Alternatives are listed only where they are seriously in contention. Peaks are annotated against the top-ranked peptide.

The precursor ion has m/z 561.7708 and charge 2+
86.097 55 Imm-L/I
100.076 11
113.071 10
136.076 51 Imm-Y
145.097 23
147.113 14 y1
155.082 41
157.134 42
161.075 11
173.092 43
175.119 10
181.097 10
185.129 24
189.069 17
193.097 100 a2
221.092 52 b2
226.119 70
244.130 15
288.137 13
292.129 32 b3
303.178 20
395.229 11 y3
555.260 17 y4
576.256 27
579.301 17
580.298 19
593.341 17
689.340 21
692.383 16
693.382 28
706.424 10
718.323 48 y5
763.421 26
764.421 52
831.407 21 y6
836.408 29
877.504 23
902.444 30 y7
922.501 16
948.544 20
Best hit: GYAIYC[+57.0215]TFK
Probability correct: 0.99
Modifications: carbamidomethylation on C6 | Error: +4.9 ppm | Cleavages seen: 6 of 8 | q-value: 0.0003 | Protein: Slr0699 protein (slr0699, Q55961) | Taxon: Synechocystis sp.

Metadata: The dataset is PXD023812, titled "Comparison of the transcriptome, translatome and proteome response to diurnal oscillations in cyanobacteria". The material is from Synechocystis sp. PCC 6803 substr. GT-I. Peptides were generated by digestion with trypsin. Fragmentation was carried out by HCD, with Q Exactive HF as the instrument.